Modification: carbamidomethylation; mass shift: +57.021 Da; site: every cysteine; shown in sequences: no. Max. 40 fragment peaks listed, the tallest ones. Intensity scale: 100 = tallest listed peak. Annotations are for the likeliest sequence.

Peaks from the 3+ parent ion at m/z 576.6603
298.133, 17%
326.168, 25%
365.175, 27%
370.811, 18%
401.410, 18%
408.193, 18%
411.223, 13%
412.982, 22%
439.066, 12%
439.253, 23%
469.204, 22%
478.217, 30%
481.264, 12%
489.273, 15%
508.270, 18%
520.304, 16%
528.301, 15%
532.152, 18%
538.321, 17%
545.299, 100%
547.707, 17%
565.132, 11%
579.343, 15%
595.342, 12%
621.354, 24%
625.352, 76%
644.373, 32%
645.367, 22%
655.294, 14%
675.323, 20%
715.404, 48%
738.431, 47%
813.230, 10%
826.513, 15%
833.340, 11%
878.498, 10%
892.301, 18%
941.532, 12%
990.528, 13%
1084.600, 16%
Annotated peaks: {"545.299": "y5+", "644.373": "y6+ +V", "715.404": "y7+ +A", "990.528": "y9+ +FQ", "538.321": "b5+", "625.352": "b6+ +S", "738.431": "b7+ +L", "1084.600": "b10+ +FQA", "520.304": "b5-H2O+", "326.168": "int. PLD", "439.253": "int. PLDL"}
Candidate: VPLDLSLFQAVTTPAR
Conf.: probable, 90%
Alternatives: n/a
Mods: none | Molecular formula: C79H130N20O23 | Error: -1.6 ppm | Matched intensity: 46% | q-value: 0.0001 | Residues whose order the peaks leave open: V1-L5, F8-Q9, T12-R16

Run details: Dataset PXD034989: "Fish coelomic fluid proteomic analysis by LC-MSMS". Protease used: trypsin. Source instrument: timsTOF Pro.